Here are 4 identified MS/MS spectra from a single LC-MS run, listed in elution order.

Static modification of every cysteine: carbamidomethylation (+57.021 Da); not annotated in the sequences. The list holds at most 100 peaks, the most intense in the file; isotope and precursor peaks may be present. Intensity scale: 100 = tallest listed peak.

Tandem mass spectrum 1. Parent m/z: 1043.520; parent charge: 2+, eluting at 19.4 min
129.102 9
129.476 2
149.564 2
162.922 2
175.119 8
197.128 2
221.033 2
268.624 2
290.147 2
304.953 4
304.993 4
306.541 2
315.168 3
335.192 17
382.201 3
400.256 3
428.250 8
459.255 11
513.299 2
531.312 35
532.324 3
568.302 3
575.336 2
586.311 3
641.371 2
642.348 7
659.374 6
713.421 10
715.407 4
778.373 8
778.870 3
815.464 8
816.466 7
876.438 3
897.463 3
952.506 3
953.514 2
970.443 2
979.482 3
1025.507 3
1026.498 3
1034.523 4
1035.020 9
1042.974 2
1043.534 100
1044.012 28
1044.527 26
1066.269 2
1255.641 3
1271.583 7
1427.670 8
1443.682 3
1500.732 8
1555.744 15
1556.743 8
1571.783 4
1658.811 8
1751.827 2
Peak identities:
ion	m/z
y3 +STK	335.192
y5 +PV	531.312
y6 +Q	659.374
y8 +GV	815.464
y9 +H	952.506
y12 +SSE	1255.641
y14 +ST	1443.682
y15 +G	1500.732
y16 +A	1571.783
y17 +S	1658.811
y20++ +GEI	979.482
b3 +KGE	315.168
b4 +I	428.250
b6 +SA	586.311
b13	1271.583
b15 +GV	1427.670
b16 +Q	1555.744
b16++	778.373
b18 +PV	1751.827
b18++	876.438
y1-H2O	129.102
y5-H2O	513.299
y6-H2O	641.371
y6-NH3	642.348
b6-H2O	568.302
a4	400.256
p-H2O++	1034.523
p-NH3++	1035.020
p++	1043.534
PV internal	197.128
b16++ 13C	778.870
y8 13C	816.466
y9 13C	953.514
b16 13C	1556.743
Top candidate: KGEISAGSTSSEHGVQPVSTK
Posterior probability: 99%

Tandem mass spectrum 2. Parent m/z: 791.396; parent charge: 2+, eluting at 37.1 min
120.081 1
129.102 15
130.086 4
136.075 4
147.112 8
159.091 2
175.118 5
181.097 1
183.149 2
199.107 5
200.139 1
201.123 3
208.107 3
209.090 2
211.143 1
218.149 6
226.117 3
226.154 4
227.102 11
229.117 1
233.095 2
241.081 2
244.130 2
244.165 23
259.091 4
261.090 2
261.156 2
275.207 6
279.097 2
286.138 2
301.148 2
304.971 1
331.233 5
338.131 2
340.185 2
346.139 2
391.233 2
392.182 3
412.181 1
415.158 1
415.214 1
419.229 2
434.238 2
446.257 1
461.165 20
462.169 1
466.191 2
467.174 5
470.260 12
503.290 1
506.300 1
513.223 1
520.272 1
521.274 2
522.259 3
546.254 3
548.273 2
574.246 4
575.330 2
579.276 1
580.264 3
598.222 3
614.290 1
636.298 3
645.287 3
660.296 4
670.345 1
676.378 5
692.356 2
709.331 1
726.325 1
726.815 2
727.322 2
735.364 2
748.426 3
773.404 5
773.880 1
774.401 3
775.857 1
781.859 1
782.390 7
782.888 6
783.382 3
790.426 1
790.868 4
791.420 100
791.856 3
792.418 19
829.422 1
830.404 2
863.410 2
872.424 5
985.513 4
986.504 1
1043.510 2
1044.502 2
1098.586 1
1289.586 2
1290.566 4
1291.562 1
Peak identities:
ion	m/z
y1 +K	147.112
y2 +K	275.207
y4 +MD	521.274
y5 +D	636.298
y6 +V	735.364
y7 +H	872.424
y8 +I	985.513
y9 +I	1098.586
b2 +QP	226.117
y1-H2O	129.102
y1-NH3	130.086
b2-H2O	208.107
b2-NH3	209.090
b3-NH3	338.131
b4-H2O	466.191
b4-NH3	467.174
b5-H2O	579.276
b5-NH3	580.264
b6-H2O	692.356
b7-H2O	829.422
b7-NH3	830.404
b7-H2O++	415.214
b9-H2O	1043.510
b9-NH3	1044.502
b9-H2O++	522.259
b11-H2O	1289.586
b11-NH3	1290.566
b11-H2O++	645.287
b12-H2O++	709.331
p-H2O++	782.390
VDM internal	346.139
VDMD internal	461.165
VDMD internal 13C	462.169
p-H2O++ 13C	782.888
p-H2O++ 13C2	783.382
b11-NH3 13C	1291.562
Top candidate: QPEEIIHVDMDKK
Posterior probability: 99%

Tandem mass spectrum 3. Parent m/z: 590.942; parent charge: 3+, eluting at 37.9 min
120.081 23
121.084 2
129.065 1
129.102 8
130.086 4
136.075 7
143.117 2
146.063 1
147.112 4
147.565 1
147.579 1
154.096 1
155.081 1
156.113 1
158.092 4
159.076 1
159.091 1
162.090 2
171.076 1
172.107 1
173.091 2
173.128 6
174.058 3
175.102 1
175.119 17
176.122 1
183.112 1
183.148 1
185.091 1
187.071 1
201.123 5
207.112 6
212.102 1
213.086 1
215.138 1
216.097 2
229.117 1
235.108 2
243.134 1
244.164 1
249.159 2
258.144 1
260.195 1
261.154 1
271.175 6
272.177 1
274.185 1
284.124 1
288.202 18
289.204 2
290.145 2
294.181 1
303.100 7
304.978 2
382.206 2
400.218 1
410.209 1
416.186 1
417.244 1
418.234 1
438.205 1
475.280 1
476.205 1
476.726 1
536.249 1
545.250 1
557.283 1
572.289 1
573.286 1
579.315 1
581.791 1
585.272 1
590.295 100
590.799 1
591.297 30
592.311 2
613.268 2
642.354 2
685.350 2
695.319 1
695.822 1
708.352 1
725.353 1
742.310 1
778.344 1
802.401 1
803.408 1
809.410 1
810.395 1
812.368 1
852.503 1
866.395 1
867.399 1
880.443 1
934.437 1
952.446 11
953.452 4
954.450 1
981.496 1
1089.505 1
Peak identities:
ion	m/z
y1 +R	175.119
y2 +D	290.145
y4 +GE	476.205
y5 +H	613.268
y6 +E	742.310
y8 +PI	952.446
y8++	476.726
y9 +H	1089.505
y9++	545.250
b2 +FS	235.108
y1-NH3	158.092
y8-H2O	934.437
y9-H2O++	536.249
a2	207.112
p-NH3+++	585.272
imm. F	120.081
imm. F 13C	121.084
y1 13C	176.122
y8 13C	953.452
y8 13C2	954.450
Top candidate: FSFGTAAHPIEHGEDR
Posterior probability: 99%

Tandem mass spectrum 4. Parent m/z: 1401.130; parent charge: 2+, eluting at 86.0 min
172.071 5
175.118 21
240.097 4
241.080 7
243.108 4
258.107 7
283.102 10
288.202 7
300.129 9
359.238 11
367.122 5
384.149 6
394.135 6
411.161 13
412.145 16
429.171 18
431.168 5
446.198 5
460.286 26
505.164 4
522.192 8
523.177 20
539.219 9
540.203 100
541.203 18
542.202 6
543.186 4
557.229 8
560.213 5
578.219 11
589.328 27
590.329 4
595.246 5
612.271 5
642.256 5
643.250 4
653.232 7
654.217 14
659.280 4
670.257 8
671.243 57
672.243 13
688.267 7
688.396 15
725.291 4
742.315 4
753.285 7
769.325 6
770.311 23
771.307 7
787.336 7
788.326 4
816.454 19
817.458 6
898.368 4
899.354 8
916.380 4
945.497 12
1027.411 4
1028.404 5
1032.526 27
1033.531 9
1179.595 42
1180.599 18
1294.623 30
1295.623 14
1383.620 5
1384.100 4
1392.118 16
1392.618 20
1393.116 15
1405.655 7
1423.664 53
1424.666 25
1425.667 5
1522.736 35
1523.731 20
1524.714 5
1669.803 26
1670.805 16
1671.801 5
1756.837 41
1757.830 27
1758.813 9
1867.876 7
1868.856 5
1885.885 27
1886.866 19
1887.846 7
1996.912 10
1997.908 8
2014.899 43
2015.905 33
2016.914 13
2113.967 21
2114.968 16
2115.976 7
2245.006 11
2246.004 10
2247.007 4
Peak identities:
ion	m/z
y1 +R	175.118
y2 +I	288.202
y3 +A	359.238
y4 +T	460.286
y5 +E	589.328
y6 +V	688.396
y7 +Q	816.454
y8 +E	945.497
y9 +S	1032.526
y10 +F	1179.595
y11 +D	1294.623
y12 +E	1423.664
y13 +V	1522.736
y14 +F	1669.803
y15 +S	1756.837
y16 +E	1885.885
y17 +E	2014.899
y18 +V	2113.967
y19 +M	2245.006
b2 +QE	258.107
b4 +GN	429.171
b5 +Q	557.229
b6 +M	688.267
b7 +V	787.336
b8 +E	916.380
y12-H2O	1405.655
y16-H2O	1867.876
y16-NH3	1868.856
y17-H2O	1996.912
b2-H2O	240.097
b2-NH3	241.080
b4-H2O	411.161
b4-NH3	412.145
b5-H2O	539.219
b5-NH3	540.203
b6-H2O	670.257
b6-NH3	671.243
b7-H2O	769.325
b7-NH3	770.311
b8-H2O	898.368
b8-NH3	899.354
b9-H2O	1027.411
b9-NH3	1028.404
p-H2O++	1392.118
GN internal	172.071
NQ internal	243.108
GNQ internal	300.129
GNQM internal	431.168
b5-NH3 13C	541.203
b5-NH3 13C2	542.202
y5 13C	590.329
b6-NH3 13C	672.243
b7-NH3 13C	771.307
y7 13C	817.458
y9 13C	1033.531
y10 13C	1180.599
y11 13C	1295.623
p-H2O++ 13C	1392.618
p-H2O++ 13C2	1393.116
y12 13C	1424.666
y12 13C2	1425.667
y13 13C	1523.731
y14 13C	1670.805
y14 13C2	1671.801
y15 13C	1757.830
y17-H2O 13C	1997.908
y17 13C	2015.905
y17 13C2	2016.914
y18 13C	2114.968
y18 13C2	2115.976
y19 13C	2246.004
y19 13C2	2247.007
Top candidate: QEGNQMVEESFVEDFSEQVETAIR
Posterior probability: 99%

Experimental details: The origin of the sample is Mus musculus. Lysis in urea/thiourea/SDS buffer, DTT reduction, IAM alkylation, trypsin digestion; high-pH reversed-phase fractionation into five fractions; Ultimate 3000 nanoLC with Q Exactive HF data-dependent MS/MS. Conditions of this sample: material: male germ cells; fraction: fraction 1. Proteins were digested with trypsin. Acquisition: HCD on Q Exactive HF.